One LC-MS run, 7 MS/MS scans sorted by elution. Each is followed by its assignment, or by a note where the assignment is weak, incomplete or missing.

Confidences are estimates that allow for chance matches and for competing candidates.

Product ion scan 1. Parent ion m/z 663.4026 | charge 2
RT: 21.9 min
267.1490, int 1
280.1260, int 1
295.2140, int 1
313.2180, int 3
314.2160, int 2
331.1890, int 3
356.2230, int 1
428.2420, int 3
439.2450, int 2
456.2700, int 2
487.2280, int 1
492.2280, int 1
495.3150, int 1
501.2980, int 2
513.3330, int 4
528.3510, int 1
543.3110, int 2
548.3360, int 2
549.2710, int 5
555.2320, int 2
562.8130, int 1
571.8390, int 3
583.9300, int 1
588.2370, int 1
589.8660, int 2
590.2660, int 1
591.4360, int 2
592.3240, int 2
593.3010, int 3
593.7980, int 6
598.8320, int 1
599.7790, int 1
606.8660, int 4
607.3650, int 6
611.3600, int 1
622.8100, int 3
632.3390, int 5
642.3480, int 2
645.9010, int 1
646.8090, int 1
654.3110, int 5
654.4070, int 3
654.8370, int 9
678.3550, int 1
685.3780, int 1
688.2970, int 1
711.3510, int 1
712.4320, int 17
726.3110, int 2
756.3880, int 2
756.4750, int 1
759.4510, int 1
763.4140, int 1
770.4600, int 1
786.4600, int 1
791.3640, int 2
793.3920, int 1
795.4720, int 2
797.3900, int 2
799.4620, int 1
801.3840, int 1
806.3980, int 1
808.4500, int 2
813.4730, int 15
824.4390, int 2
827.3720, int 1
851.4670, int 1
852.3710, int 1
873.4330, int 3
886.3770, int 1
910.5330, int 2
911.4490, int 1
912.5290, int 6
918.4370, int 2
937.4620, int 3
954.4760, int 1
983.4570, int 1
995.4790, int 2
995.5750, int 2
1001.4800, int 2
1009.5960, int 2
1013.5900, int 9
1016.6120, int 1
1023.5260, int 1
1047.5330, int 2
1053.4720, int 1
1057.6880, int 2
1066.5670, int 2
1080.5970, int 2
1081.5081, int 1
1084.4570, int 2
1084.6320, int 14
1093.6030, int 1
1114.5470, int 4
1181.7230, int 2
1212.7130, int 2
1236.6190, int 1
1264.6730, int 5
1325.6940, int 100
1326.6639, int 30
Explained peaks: 528.35 y5, 712.43 y7, 813.47 y8, 912.53 y9, 1013.59 y10, 1084.63 y11, 1212.71 y12, 606.87 y12++, 313.22 b3, 513.33 b5, 356.22 b7++, 314.22 y3-H2O, 795.47 y8-H2O, 995.58 y10-H2O, 295.21 b3-H2O, 654.41 prec-H2O++
Best match: LKATVTPSPVKGK 99%

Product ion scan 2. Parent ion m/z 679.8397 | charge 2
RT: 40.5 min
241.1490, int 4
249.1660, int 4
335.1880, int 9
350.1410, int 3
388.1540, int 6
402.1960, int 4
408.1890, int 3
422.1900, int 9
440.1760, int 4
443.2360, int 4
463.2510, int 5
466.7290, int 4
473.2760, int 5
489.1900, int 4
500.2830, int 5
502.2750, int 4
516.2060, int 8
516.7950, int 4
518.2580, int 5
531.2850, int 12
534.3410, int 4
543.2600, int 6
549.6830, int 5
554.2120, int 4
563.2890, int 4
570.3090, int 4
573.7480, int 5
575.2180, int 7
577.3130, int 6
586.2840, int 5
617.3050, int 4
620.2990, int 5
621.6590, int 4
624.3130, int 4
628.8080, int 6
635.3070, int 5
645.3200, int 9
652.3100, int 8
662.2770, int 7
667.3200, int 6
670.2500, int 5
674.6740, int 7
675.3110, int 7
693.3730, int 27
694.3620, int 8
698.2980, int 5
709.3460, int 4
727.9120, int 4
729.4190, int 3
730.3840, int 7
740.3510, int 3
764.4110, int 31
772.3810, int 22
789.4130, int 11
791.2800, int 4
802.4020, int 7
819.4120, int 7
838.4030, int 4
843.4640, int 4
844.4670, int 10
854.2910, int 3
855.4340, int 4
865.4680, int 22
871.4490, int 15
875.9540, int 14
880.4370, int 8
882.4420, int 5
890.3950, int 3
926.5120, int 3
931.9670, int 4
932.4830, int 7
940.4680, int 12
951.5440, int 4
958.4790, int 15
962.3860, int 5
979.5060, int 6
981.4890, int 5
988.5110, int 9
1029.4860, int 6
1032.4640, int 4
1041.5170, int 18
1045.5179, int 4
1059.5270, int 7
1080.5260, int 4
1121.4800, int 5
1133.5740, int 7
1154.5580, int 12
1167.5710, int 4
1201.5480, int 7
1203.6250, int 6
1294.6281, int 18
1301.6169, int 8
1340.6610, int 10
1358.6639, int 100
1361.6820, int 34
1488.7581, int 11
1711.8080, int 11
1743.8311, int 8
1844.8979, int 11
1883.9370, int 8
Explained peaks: 531.29 y4, 730.38 y6, 843.46 y7, 624.31 y10++, 516.21 b4, 1358.66 prec
Best match: [Gln->pyro-Glu]-QKEM[Oxidation]LQAQLDR 90%

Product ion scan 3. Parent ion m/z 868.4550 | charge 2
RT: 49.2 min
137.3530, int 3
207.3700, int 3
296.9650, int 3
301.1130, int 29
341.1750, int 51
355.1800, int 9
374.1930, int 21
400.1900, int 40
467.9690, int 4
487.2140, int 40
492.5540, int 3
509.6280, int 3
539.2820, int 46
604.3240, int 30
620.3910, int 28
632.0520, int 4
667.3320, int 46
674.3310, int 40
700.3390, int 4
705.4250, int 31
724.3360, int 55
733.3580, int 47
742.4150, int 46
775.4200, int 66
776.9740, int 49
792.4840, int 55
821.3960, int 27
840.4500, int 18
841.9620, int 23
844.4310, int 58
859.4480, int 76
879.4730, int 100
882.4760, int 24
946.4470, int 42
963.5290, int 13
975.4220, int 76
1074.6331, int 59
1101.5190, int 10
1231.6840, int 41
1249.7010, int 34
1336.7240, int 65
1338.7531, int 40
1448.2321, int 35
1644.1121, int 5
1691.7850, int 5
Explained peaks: 705.43 y6, 879.47 y8, 1249.70 y12, 1336.72 y13, 775.42 y15++, 301.11 b3, 400.19 b4, 487.21 b5, 1231.68 y12-H2O, 1101.52 b12-NH3, 859.45 prec-H2O++
Best match: DANVSGTLVSSSTLEKK 90%

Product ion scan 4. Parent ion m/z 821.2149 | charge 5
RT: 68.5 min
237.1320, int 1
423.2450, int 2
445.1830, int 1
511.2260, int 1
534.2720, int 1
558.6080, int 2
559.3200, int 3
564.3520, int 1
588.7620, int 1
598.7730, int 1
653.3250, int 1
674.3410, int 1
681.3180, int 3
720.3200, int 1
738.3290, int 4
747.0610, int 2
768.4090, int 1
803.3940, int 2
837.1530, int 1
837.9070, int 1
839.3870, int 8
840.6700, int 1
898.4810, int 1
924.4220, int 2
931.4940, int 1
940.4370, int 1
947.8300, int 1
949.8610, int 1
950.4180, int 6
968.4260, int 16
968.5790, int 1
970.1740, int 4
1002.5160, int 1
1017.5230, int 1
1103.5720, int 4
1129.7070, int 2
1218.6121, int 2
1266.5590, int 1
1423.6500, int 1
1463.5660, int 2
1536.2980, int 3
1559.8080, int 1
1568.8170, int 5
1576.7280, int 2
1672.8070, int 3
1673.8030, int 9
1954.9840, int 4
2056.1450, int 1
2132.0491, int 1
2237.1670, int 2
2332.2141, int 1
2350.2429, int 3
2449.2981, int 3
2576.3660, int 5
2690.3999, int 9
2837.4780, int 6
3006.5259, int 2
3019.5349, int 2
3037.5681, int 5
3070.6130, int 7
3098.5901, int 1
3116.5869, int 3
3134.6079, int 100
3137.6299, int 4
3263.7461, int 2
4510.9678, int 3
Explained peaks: 559.32 y5, 803.39 y7, 931.49 y8, 1002.52 y9, 1103.57 y10, 1218.61 y11, 674.34 y12++, 1576.73 y15, 1673.80 y16, 558.61 y16+++, 1954.98 y19, 2237.17 y22, 2350.24 y23, 2449.30 y24, 2690.40 y26, 2837.48 y27, 970.17 y28+++, 3037.57 y29, 3134.61 y30, 237.13 b2, 681.32 b6, 738.33 b7, 839.39 b8, 968.43 b9, 2332.21 y23-H2O, 3019.53 y29-H2O, 3070.61 y30-CH4SO, 3116.59 y30-H2O, 534.27 b5-H2O, 720.32 b7-H2O, 950.42 b9-H2O, 588.76 b11-H2O++, 653.33 a6, 940.44 a9
Best match: VHVSEEGTEPEAM[Oxidation]LQVLGPKPALPAGTEDTAKEDAANRK 99%

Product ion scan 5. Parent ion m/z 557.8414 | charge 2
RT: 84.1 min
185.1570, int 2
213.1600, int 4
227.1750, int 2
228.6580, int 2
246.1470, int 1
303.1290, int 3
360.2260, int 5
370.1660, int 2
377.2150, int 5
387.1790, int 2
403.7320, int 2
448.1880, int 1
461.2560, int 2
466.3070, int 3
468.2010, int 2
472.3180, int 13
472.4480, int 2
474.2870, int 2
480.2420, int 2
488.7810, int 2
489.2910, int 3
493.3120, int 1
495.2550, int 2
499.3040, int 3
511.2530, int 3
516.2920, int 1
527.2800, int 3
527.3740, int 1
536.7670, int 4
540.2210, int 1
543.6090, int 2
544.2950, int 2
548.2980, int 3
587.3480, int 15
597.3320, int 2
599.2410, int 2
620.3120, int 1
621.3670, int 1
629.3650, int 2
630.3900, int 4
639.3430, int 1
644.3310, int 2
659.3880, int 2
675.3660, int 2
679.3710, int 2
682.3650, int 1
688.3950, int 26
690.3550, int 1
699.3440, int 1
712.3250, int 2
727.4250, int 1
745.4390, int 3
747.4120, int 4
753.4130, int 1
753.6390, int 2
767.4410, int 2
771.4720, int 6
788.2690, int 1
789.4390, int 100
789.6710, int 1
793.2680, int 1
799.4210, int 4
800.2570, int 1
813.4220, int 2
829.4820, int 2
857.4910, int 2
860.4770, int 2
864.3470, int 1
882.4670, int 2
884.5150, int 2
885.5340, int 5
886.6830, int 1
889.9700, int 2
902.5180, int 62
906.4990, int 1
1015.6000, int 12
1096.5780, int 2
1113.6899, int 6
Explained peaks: 472.32 y4, 587.35 y5, 688.40 y6, 789.44 y7, 902.52 y8, 1015.60 y9, 213.16 b2, 884.52 y8-H2O, 499.30 y9-H2O++, 227.18 LI internal
Best match: VLITTDLLAR 99%

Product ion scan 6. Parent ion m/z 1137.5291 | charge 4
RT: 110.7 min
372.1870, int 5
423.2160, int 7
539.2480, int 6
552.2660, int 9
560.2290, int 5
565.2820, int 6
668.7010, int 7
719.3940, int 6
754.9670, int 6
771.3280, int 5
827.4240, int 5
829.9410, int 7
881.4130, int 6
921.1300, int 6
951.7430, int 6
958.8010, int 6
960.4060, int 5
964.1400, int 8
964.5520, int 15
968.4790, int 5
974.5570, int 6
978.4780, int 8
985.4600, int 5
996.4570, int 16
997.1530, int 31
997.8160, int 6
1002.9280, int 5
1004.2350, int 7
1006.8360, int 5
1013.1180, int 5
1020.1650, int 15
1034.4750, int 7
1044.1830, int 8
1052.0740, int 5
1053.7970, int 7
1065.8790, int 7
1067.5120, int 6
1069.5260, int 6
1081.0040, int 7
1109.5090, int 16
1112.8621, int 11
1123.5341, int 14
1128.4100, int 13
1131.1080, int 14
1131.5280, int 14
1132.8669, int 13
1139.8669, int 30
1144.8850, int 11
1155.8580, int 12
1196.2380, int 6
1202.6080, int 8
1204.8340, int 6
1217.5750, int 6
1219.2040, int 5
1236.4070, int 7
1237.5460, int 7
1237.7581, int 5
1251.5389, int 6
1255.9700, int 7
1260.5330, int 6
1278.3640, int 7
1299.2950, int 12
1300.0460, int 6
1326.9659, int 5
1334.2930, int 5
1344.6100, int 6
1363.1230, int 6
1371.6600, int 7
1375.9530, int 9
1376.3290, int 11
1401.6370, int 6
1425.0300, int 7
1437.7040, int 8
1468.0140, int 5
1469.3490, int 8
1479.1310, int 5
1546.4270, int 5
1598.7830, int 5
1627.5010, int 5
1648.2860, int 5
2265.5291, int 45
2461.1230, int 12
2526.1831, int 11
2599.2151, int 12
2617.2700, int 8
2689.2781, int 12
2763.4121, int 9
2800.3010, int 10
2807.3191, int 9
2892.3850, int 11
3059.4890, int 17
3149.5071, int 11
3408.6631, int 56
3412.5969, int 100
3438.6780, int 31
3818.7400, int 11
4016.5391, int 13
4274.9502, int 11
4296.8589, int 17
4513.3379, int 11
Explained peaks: 423.22 y3, 552.27 y4, 881.41 y7, 1109.51 y9, 1237.55 y10, 372.19 b4, 1371.66 b13, 964.14 b26+++, 997.15 b27+++, 3438.68 b31, 771.33 y13-NH3++, 3059.49 b28-NH3
Best match: SGINPFDSQEAKPYKNDPEILAM[Oxidation]TNLVSAYQNNDITEFEK 60%; alternatively something unlisted 40%

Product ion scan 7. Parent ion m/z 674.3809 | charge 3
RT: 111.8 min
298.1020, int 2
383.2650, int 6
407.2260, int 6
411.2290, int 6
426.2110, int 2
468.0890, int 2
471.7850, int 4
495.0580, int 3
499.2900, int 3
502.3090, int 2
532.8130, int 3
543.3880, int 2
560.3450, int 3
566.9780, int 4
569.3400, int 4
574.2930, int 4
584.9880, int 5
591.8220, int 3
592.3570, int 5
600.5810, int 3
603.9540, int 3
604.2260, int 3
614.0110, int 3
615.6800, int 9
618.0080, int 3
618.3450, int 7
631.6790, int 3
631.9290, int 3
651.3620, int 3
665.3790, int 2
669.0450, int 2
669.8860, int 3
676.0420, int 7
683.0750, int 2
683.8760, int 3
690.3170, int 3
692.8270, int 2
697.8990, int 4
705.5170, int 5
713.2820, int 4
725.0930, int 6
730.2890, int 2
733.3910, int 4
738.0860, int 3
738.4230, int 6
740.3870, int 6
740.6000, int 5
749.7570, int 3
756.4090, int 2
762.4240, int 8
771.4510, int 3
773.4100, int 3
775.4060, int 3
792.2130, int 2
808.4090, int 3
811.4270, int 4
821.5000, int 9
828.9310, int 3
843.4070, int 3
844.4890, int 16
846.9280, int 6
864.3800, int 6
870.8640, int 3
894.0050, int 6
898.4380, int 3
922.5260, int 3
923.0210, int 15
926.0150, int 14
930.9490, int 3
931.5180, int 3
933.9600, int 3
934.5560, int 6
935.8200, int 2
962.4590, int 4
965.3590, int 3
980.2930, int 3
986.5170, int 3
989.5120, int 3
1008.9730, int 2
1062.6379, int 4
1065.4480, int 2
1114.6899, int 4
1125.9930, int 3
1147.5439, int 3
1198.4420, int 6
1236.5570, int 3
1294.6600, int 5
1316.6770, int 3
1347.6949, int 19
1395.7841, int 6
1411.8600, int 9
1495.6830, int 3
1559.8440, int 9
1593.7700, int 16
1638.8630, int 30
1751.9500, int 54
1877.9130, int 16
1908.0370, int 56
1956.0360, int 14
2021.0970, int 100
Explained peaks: 543.39 y5, 934.56 y8, 1062.64 y9, 697.90 y12++, 762.42 y13++, 1638.86 y14, 1751.95 y15, 926.02 y16++, 1908.04 y17, 383.27 b4, 811.43 y14-NH3++, 591.82 b11-H2O++
Best match: IGVLDEGKM[Oxidation]KLDYILGLK 99%

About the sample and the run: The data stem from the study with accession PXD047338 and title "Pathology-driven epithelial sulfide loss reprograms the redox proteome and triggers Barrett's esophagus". Organism: Homo sapiens. The study examines protein persulfidation and total proteome changes in esophageal epithelium across healthy squamous, reflux-exposed (GERD) and metaplastic (Barrett's esophagus) tissue from patients. Experimental models altering hydrogen sulfide levels are also used. Sample conditions: material: esophageal biopsy. The proteins had been digested by trypsin. The mass spectrometer was timsTOF Pro 2.